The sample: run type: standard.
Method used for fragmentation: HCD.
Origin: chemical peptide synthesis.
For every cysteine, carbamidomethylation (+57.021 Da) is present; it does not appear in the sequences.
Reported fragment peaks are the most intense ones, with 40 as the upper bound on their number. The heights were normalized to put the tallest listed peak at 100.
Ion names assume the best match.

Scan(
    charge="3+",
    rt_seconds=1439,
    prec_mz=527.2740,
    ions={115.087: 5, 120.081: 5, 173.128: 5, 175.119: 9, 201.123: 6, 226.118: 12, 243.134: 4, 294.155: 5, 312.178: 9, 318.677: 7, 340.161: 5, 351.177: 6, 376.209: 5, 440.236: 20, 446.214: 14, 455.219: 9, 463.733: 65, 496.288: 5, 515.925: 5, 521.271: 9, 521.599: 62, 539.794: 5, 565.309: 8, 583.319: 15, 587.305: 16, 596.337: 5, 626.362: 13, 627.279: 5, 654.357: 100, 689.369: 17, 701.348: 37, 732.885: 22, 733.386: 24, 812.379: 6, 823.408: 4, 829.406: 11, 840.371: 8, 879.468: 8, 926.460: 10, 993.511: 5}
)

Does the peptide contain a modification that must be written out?
No, nothing to report.

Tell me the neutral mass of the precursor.
A neutral mass of 1578.800 Da follows from (m/z − 1.00728) × 3.

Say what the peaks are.
654.357: b6, 463.733: y7 2+, 521.599: parent-NH3 3+, 701.348: y5, 440.236: y3, 587.305: y4, 583.319: b5, 626.362: a6, 226.118: internal PQ, 829.406: y6, 926.460: y7, 455.219: y7-NH3 2+, 175.119: y1, 312.178: y2, 521.271: parent-H2O 3+, 565.309: b5-H2O, 879.468: b8, 318.677: b6-H2O 2+, 351.177: y5 2+, 812.379: y6-NH3, 201.123: internal IS, 340.161: internal PQN, 173.128: internal IS-CO, 120.081: imm. F, 376.209: b7 2+, 294.155: y4 2+, 496.288: b4, 993.511: b9, 243.134: internal EI

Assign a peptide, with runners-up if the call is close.
RPEISAPQNFQHR [very high, 99%]

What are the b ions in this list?
b4, b5, b6, b7, b8 and b9.

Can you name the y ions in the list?
y1, y2, y3, y4, y5, y6 and y7.